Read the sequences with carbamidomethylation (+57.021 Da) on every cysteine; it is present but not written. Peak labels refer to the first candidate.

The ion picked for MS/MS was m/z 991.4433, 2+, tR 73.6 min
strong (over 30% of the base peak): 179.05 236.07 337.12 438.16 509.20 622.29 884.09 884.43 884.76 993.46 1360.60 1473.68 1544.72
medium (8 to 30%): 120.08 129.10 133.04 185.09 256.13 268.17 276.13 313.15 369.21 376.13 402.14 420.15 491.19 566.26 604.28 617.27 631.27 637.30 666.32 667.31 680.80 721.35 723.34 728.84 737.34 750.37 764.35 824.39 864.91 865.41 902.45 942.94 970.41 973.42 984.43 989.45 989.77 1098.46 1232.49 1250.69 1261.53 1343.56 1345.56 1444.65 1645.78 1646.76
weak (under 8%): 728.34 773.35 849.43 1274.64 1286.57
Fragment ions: y2 at 236.07 | y3 at 337.12 | y1 at 179.05 | y4 at 438.16 | b11 at 1360.60 | b12 at 1473.68 | b13 at 1544.72 | y5 at 509.20 | y6 at 622.29 | b10^2 at 631.27 | b10 at 1261.53 | b11^2 at 680.80 | b15-NH3^2 at 865.41 | imm. F at 120.08 | b5 at 666.32 | b8 at 984.43 | y6-H2O at 604.28 | b15-H2O^2 at 864.91 | y4-H2O at 420.15 | b7 at 824.39 | y5-H2O at 491.19 | b9 at 1098.46 | b12^2 at 737.34 | imm. C(cam) at 133.04 | int(TCN) at 376.13 | int(FQ) at 276.13 | b12-NH3^2 at 728.84 | b13-NH3^2 at 764.35 | b12-H2O^2 at 728.34
First choice: KFDFQGTCNYVLATTGC
Confidence: almost certain
Lower-ranked matches: none
PTMs: only the fixed ones | Monoisotopic mass: 1980.8710 Da | Mass error: +0.5 ppm | Matched intensity: 62% | Bonds covered: 11 of 16 | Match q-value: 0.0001 | From protein: IgGFc-binding protein (FCGBP, Q9Y6R7) | Protein's organism: Homo sapiens | Peptide ends: one end was not made by the enzyme | Stretches of unproven order: K1-Q5, G6-T7

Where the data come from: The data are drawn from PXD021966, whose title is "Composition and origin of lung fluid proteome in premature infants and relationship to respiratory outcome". Derived from Homo sapiens. Global proteomics of tracheal aspirate and plasma from intubated extremely premature infants with lung injury, to find the composition and origin of lung fluid proteins and candidate biomarkers of later respiratory outcome. This deposit contains tracheal aspirate and plasma runs from different infants. Recorded for this sample: material: tracheal aspirate; clinical group: intubated premature infant with lung injury. The sample was digested using trypsin. Peptides were fragmented with HCD and the spectra were recorded on Q Exactive.